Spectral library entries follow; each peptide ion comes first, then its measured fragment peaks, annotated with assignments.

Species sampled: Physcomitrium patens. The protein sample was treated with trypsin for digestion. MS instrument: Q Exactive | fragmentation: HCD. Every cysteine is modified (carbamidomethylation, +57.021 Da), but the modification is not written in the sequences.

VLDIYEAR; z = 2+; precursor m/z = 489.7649
102.056 (14.7) (imm E)
110.072 (17.5)
120.073 (10.0)
120.080 (54.7)
121.078 (31.7)
129.102 (47.0)
130.086 (15.6)
131.096 (13.5)
136.076 (35.3) (imm Y)
137.039 (9.4)
143.118 (10.0)
147.112 (13.5)
147.740 (9.3)
150.228 (10.1)
157.097 (15.7)
159.091 (17.1)
161.084 (9.9)
171.091 (10.0)
171.113 (11.3)
173.128 (56.5)
175.089 (16.4)
175.119 (21.7) (y1+)
185.141 (11.5)
185.165 (88.5) (a2+)
187.122 (14.5)
187.144 (21.0)
191.284 (9.9)
201.123 (22.4)
203.084 (28.5)
209.127 (15.8)
213.139 (17.2)
213.160 (33.9) (b2+)
219.571 (10.1)
230.131 (14.9)
231.148 (13.6)
233.150 (13.1)
237.453 (11.1)
246.155 (22.2) (y2+)
257.126 (13.6)
258.122 (46.9)
260.104 (39.9)
268.814 (9.8)
303.183 (23.4)
328.185 (14.0) (b3+)
331.180 (31.5)
350.826 (10.8)
372.223 (30.7)
443.711 (11.3)
538.261 (20.3) (y4+)
651.342 (18.1) (y5+)
766.372 (100.0) (y6+)
879.451 (18.6) (y7+)
Est. probability: 99%

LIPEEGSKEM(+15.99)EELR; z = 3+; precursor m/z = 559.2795
121.078 (4.3)
126.055 (5.9)
129.102 (100.0)
137.072 (6.1)
147.076 (17.7)
169.097 (8.9)
173.092 (4.5)
175.118 (14.2) (y1+)
183.077 (6.1)
183.149 (27.1)
199.108 (31.5)
199.180 (70.5) (a2+)
200.139 (28.0)
201.087 (8.5)
203.139 (19.7)
211.145 (32.2)
227.103 (49.1)
227.175 (16.1) (b2+)
251.102 (13.7)
266.149 (4.5)
272.102 (10.5)
288.203 (18.1) (y2+)
299.171 (5.2)
340.184 (4.9)
350.170 (21.6)
356.145 (7.9) (int(PEE))
379.231 (4.4)
413.259 (5.4)
429.235 (15.1)
447.224 (85.0)
462.555 (20.2)
475.736 (4.9) (y7++)
477.886 (12.4)
478.211 (5.8)
483.889 (79.0) (y12+++)
498.198 (14.9)
541.318 (15.1)
546.291 (5.2) (y4+)
547.762 (18.0) (y9++)
571.276 (4.8)
580.282 (12.1) (y10-CH4SO++)
603.282 (19.2) (y10-H2O++)
604.274 (4.6)
611.281 (9.7)
612.283 (35.3) (y10++)
629.321 (8.9)
635.796 (9.4)
642.337 (11.2)
644.803 (10.5) (y11-CH4SO++)
653.309 (8.8)
667.799 (19.3) (y11-H2O++)
667.897 (4.3)
671.317 (7.9)
676.805 (26.6) (y11++)
693.333 (34.2) (y5+)
700.331 (45.7)
707.318 (4.3)
716.325 (5.0) (y12-H2O++)
725.330 (63.7) (y12++)
822.369 (7.2) (y6+)
879.398 (7.2)
897.408 (15.3)
915.424 (6.7)
1056.229 (4.5)
Est. probability: 99%

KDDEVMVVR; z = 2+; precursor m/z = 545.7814
101.108 (4.3) (a1+)
104.053 (2.6) (imm M)
105.050 (25.6)
105.057 (2.7)
106.940 (2.3)
129.102 (29.8)
131.083 (3.7)
131.096 (4.2)
158.099 (2.2)
159.097 (32.7)
175.119 (14.3) (y1+)
177.101 (6.9)
179.107 (8.1)
187.086 (5.2)
203.118 (3.2)
204.101 (2.8)
204.118 (17.9)
205.097 (6.1)
205.115 (100.0)
226.118 (2.5) (b2-H2O+)
227.102 (4.3) (b2-NH3+)
232.114 (4.4)
233.110 (27.2)
244.129 (4.7) (b2+)
251.144 (2.4)
257.160 (3.0) (y2-NH3+)
274.189 (2.6) (y2+)
317.144 (2.5)
335.155 (4.6)
342.132 (2.1) (b3-NH3+)
349.211 (2.2)
350.210 (5.1)
351.206 (9.7)
359.156 (2.8) (b3+)
373.255 (4.7) (y3+)
398.675 (3.2)
411.682 (3.4)
412.183 (4.4)
467.230 (4.6)
488.196 (2.3) (b4+)
504.295 (8.4) (y4+)
537.268 (12.7) (prec-NH3++)
559.272 (2.2)
597.268 (3.1)
603.364 (11.4) (y5+)
653.293 (4.8)
654.294 (13.4)
655.291 (19.1)
679.252 (2.9)
732.406 (11.8) (y6+)
755.340 (3.6)
756.342 (9.8)
757.331 (13.3)
815.359 (2.5)
823.355 (2.5)
840.361 (2.8)
847.436 (17.3) (y7+)
857.387 (15.8)
858.385 (42.4)
859.381 (47.7)
958.440 (4.6)
959.442 (4.9)
962.462 (39.7) (y8+)
972.436 (2.1)
Est. probability: 99%

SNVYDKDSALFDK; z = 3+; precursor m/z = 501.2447
103.053 (5.0)
105.066 (6.0)
115.050 (22.9)
120.081 (31.9) (imm F)
121.078 (28.8)
129.102 (66.5) (y1-H2O+)
130.086 (19.5) (y1-NH3+)
131.096 (9.0)
136.075 (53.6) (imm Y)
137.072 (8.0)
147.113 (31.0) (y1+)
149.107 (4.7)
157.061 (30.0)
159.092 (4.7)
167.045 (10.2)
174.087 (10.2) (a2+)
181.097 (8.6)
185.056 (23.1) (b2-NH3+)
185.128 (7.1) (int(AL))
186.124 (8.6)
187.107 (14.0)
197.128 (5.9)
202.064 (6.1)
202.082 (100.0) (b2+)
209.092 (5.6)
213.159 (5.4)
215.138 (7.4)
225.124 (5.5)
226.118 (18.5)
235.144 (16.1)
244.129 (13.5) (y2-H2O+)
256.128 (25.5)
262.139 (36.8) (y2+)
272.161 (5.6) (int(SAL))
279.097 (5.7) (int(YD))
315.116 (12.2)
359.157 (9.6) (int(DKD))
408.022 (5.5)
409.090 (4.5)
409.209 (35.7) (y3+)
419.194 (13.9)
446.080 (4.8)
462.245 (14.6) (y8++)
496.241 (5.5)
510.752 (6.1) (y9-H2O++)
519.758 (17.5) (y9++)
522.293 (18.6) (y4+)
530.294 (5.5)
537.131 (4.8)
545.203 (4.6)
593.333 (7.6) (y5+)
601.293 (42.3) (y10++)
650.823 (14.9) (y11++)
668.837 (5.0)
680.365 (9.4) (y6+)
699.342 (5.3)
777.379 (5.5) (y7-H2O+)
788.349 (10.5)
795.388 (30.6) (y7+)
892.416 (6.3)
923.479 (10.2) (y8+)
1038.509 (16.3) (y9+)
1325.729 (5.8)
1359.943 (5.1)
Est. probability: 99%

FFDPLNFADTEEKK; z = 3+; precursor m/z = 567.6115
103.055 (4.4)
120.081 (100.0) (imm F)
129.102 (4.6) (y1-H2O+)
132.438 (2.4)
140.672 (2.2)
164.917 (2.3)
175.119 (2.3)
183.148 (10.8) (int(PL-CO))
185.091 (4.9) (int(DP-CO))
191.117 (2.6)
211.145 (5.1) (int(PL))
213.087 (5.8) (int(DP))
223.120 (2.5)
223.698 (2.3)
251.118 (3.8)
267.149 (19.9) (y4++)
267.658 (2.4)
275.207 (4.9) (y2+)
295.144 (3.1) (b2+)
325.186 (4.0) (int(PLN))
326.171 (5.0) (int(DPL))
527.082 (2.2)
634.339 (5.0) (y5+)
646.329 (9.2) (y11++)
703.830 (2.7)
749.359 (4.3) (y6+)
750.373 (3.0)
820.401 (8.9) (y7+)
967.469 (6.2) (y8+)
1081.510 (7.1) (y9+)
1231.338 (2.7)
1519.582 (2.8)
Est. probability: 99%